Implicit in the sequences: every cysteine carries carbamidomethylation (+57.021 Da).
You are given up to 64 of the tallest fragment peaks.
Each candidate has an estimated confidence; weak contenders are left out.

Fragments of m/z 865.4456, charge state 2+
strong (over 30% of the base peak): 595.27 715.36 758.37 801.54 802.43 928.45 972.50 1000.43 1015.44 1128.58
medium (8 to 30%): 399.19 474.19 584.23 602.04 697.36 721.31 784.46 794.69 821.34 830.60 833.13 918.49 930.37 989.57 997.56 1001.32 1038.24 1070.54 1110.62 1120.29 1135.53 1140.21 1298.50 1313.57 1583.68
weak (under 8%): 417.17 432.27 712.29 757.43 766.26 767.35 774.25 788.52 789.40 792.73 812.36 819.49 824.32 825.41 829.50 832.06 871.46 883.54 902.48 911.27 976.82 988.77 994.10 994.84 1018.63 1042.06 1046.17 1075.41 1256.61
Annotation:
  432.27 y4+
  595.27 y5+
  758.37 y6+
  871.46 y7+
  928.45 y8+
  1015.44 y9+
  1128.58 y10+
  1256.61 y11+
  1313.57 y12+
  721.31 y13++
  417.17 b3+
  474.19 b4+
  715.36 b6+
  802.43 b7+
  972.50 b9+
  1135.53 b10+
  1298.50 b11+
  1583.68 b14+
  1110.62 y10-H2O+
  712.29 y13-H2O++
  399.19 b3-H2O+
  584.23 b5-H2O+
  697.36 b6-H2O+
  784.46 b7-H2O+
Interpretation: (fo)-LFQGQLSGLYYDGLK - 0.85
Elemental formula: C81H120N18O24 | Explained intensity: 63% | Backbone bonds with an ion: 11 of 14 | Measured neutral mass: 1728.877 Da | Residues the ladder does not order: L1-F2, D12-L14

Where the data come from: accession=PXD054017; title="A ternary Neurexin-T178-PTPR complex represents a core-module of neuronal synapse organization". Species listed for the study: Mus musculus and Rattus norvegicus. Proteolysis: trypsin. Fragmentation used: CID. Fragment m/z values are accurate only to about 0.5.